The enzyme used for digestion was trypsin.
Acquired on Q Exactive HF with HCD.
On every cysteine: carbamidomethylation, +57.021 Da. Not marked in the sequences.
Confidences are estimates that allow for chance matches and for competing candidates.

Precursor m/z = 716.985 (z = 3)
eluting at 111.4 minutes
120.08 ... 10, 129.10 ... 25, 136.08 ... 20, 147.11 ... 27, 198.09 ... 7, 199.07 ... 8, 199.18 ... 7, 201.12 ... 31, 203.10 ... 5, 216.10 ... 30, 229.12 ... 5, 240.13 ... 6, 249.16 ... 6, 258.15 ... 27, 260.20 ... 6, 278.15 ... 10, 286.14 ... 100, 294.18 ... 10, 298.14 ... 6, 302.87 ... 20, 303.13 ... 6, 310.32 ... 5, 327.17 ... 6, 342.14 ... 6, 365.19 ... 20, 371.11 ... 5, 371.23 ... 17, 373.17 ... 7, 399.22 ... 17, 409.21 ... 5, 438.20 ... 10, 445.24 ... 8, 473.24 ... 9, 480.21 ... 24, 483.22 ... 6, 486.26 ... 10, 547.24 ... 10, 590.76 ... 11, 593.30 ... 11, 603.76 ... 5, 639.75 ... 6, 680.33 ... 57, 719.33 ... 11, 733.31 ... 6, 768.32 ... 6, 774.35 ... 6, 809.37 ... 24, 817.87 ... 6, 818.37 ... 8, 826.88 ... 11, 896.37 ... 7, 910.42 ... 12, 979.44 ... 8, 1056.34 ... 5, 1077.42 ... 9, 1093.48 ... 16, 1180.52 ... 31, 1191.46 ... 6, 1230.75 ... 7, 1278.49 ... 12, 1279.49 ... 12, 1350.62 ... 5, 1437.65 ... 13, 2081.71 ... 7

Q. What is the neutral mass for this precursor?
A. 2147.933 Da. Working: subtract the proton mass 1.00728 from the m/z, then multiply by 3.

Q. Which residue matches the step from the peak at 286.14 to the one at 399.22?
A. That is a gap of 113.08, so it matches leucine or isoleucine (L/I) (residue mass 113.08).

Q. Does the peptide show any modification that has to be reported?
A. Yes, namely phosphorylation on S12.

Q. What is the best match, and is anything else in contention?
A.
  GDIISQSGLSNS[Phospho]TESLDSMK | 0.99

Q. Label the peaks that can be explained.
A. 147.11 -> y1 | 278.15 -> y2 | 365.19 -> y3 | 480.21 -> y4 | 593.30 -> y5 | 680.33 -> y6 | 809.37 -> y7 | 910.42 -> y8 | 1077.42 -> y9 | 1191.46 -> y10 | 1278.49 -> y11 | 639.75 -> y11++ | 768.32 -> y14++ | 286.14 -> b3 | 399.22 -> b4 | 486.26 -> b5 | 129.10 -> y1-H2O | 979.44 -> y9-H3PO4 | 1093.48 -> y10-H3PO4 | 547.24 -> y10-H3PO4++ | 1180.52 -> y11-H3PO4 | 590.76 -> y11-H3PO4++ | 1350.62 -> y13-H3PO4 | 1437.65 -> y14-H3PO4 | 719.33 -> y14-H3PO4++ | 826.88 -> y16-H3PO4++ | 258.15 -> a3 | 371.23 -> a4 | 198.09 -> internal SQ-H2O | 201.12 -> internal IS | 216.10 -> internal SQ | 229.12 -> internal DI | 303.13 -> internal SQS | 1279.49 -> y11 isotope

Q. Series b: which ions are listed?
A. b3, b4 and b5.